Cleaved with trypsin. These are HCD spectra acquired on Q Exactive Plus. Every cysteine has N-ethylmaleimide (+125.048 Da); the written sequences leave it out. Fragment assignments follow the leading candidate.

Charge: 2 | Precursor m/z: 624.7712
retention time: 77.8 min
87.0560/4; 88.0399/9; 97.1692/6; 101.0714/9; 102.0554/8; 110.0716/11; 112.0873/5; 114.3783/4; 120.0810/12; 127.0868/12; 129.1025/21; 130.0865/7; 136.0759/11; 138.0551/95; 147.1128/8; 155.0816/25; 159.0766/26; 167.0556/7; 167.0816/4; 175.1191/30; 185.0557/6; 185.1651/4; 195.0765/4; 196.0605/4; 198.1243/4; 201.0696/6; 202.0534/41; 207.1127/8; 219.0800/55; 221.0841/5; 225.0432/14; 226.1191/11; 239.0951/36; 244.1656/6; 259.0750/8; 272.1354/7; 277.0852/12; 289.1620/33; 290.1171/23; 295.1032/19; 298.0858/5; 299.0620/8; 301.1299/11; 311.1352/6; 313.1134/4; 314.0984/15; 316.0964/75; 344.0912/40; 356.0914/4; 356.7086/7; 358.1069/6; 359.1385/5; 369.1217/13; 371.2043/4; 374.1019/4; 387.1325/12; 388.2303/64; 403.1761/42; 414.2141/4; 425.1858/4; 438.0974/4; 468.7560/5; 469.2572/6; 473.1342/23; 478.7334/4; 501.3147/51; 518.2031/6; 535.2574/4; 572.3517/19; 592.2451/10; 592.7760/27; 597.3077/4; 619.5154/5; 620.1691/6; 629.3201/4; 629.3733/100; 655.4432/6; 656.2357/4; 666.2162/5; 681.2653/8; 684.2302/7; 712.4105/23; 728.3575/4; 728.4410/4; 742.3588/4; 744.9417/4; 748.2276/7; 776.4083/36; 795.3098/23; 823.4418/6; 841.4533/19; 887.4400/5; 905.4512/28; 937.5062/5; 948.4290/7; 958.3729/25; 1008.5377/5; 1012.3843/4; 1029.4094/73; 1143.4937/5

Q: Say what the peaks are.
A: [(175.1191, "y1"), (289.1620, "y2"), (388.2303, "y3"), (501.3147, "y4"), (572.3517, "y5"), (629.3733, "y6"), (776.4083, "y7"), (905.4512, "y8"), (344.0912, "b2"), (473.1342, "b3"), (620.1691, "b4"), (748.2276, "b6"), (272.1354, "y2-NH3"), (371.2043, "y3-NH3"), (712.4105, "y7-CH4SO"), (841.4533, "y8-CH4SO"), (887.4400, "y8-H2O"), (684.2302, "b6-CH4SO"), (88.0399, "a1"), (316.0964, "a2"), (592.7760, "prec-CH4SO^2+"), (87.0560, "Imm-N"), (102.0554, "Imm-E"), (112.0873, "Imm-R-NH3")]

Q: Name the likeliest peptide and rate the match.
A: DCEM[Oxidation]GAIVNR
Match probability: 0.99
Lower-ranked matches: none close
Likely also present: AM[Oxidation]AYNYDCR [z=2] - b2 219.0800, b3 290.1171, y2 403.1761, y3 518.2031, y4 681.2653, y5 795.3098, y6 958.3729, y7 1029.4094